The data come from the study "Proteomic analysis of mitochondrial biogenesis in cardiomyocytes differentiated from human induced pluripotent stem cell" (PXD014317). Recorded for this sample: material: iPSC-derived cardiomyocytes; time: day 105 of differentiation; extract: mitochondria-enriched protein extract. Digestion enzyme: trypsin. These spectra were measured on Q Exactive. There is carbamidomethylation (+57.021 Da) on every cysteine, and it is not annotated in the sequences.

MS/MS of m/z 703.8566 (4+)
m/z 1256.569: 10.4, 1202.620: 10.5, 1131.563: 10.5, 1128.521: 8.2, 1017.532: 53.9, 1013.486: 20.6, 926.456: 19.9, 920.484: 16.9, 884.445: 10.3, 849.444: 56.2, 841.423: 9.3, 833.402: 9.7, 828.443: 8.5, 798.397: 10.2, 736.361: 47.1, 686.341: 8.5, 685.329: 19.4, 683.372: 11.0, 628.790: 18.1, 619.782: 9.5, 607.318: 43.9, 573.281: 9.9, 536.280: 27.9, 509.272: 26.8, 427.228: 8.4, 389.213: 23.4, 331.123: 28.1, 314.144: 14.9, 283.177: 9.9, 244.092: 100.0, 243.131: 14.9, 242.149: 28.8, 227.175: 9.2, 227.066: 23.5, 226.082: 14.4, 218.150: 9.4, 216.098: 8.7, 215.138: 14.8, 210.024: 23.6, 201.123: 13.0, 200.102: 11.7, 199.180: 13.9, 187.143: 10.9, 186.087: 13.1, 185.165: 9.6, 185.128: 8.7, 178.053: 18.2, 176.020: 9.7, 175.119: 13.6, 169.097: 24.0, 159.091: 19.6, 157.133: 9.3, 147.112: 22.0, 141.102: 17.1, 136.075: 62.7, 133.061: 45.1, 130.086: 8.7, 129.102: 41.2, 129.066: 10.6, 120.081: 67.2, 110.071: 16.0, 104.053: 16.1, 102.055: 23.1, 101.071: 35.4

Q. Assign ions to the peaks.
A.
244.092  b2
120.081  imm F
849.444  y8
1017.532  y10
736.361  y7
607.318  y6
129.102  y1-H2O
101.071  imm Q
242.149  internal-QI
331.123  b3
536.280  y5
509.272  y10^2
169.097  internal-PA
227.066  b2-NH3
389.213  y4
102.055  imm E
147.112  y1
1013.486  b10
685.329  b13^2
628.790  b12^2
141.102  internal-PA-CO
920.484  y9
243.131  internal-LE
314.144  internal-QAN
215.138  internal-TL
226.082  b2-H2O
199.180  internal-II-CO
186.087  internal-AN
201.123  y2-NH3
200.102  internal-QA
187.143  internal-TL-CO
1202.620  y12
1256.569  b12
884.445  b9
283.177  internal-PGK
619.782  b12-H2O^2
218.150  y2
157.133  internal-AL-CO
841.423  b16^2
227.175  internal-II
185.128  internal-AL
216.098  a2
130.086  y1-NH3
427.228  internal-IQAN
1128.521  b11

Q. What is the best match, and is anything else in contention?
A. DQSPGKGTLEDQIIQANPALEAFGNAK (0.99)

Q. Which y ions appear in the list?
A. y1, y2, y4, y5, y6, y7, y8, y9, y10 and y12.